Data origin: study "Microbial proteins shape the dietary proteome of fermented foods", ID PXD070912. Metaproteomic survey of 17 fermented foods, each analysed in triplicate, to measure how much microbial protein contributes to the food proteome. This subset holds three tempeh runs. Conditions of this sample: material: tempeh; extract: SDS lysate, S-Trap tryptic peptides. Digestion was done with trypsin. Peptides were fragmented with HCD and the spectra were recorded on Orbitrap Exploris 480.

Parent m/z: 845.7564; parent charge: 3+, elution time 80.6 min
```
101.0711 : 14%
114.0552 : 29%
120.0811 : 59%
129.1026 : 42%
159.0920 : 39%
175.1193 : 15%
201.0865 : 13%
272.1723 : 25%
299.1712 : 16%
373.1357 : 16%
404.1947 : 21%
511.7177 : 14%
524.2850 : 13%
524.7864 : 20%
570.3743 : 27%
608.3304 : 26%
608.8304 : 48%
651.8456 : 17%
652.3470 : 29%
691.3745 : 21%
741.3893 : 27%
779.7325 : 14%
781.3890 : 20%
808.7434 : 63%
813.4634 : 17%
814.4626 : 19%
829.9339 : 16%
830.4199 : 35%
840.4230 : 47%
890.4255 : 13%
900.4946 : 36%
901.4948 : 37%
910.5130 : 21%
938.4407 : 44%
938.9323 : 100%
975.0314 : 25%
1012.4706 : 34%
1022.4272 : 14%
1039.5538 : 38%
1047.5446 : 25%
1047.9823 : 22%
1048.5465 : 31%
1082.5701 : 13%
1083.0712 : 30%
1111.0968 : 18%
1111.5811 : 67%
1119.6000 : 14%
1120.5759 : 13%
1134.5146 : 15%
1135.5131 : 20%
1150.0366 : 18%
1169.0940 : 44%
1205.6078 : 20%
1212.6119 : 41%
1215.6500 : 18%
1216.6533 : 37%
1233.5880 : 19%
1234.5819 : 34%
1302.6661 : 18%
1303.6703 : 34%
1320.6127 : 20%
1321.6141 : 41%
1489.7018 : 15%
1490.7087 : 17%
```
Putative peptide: (ac)-ASDGSEEFRLVSPAFSNEGKLPR - 99%
Modified residues: acetylation on the N-terminus
Calculated monoisotopic mass: 2534.2401 Da
Error: +2.9 ppm
Matched intensity: 24%
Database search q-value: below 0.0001
Precursor neutral mass: 2534.247 Da
Residues whose order the peaks leave open: D3-G4, S5-L10, P13-A14, N17-E18, G19-L21
Ions assigned: b1 = 114.0552; F immonium = 120.0811; y1 = 175.1193; b2 = 201.0865; y2 = 272.1723; b4 = 373.1357; y9^2 = 524.2850; y5 = 570.3743; y11^2 = 608.3304; y12^2 = 651.8456; y7 = 813.4634; y8 = 900.4946; y8+i = 901.4948; b10 = 1134.5146; b10+i = 1135.5131; y11 = 1215.6500; b11 = 1233.5880; b12 = 1320.6127